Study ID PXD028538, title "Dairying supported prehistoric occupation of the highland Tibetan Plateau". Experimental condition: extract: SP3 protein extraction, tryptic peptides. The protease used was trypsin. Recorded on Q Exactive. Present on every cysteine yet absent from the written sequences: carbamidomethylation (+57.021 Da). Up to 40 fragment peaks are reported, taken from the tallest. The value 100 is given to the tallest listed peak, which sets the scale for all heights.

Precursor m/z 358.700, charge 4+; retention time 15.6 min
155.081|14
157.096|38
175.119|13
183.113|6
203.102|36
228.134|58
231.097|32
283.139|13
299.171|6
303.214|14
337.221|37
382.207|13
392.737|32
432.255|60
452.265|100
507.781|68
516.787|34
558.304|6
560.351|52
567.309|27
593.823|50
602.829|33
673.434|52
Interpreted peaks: 303.21 is y2 +RK, 432.26 is y3 +E, 560.35 is y4 +K, 673.43 is y5 +L, 337.22 is y5 2+, 452.27 is y7 2+ +TE, 516.79 is y8 2+ +E, 567.31 is y9 2+ +T, 602.83 is y10 2+ +A, 157.10 is b2 +VG, 228.13 is b3 +A, 299.17 is b4 +A, 392.74 is y6-H2O 2+, 507.78 is y8-H2O 2+, 558.30 is y9-H2O 2+, 593.82 is y10-H2O 2+, 382.21 is b5-H2O, 203.10 is int. TE-CO, 231.10 is int. TE
Leading candidate: VGAATETELKERK 99%
Formula: C60H106N18O22
Calculated mass: 1430.7729 Da
Share of listed intensity explained: 94%
Bond coverage: 9 of 12
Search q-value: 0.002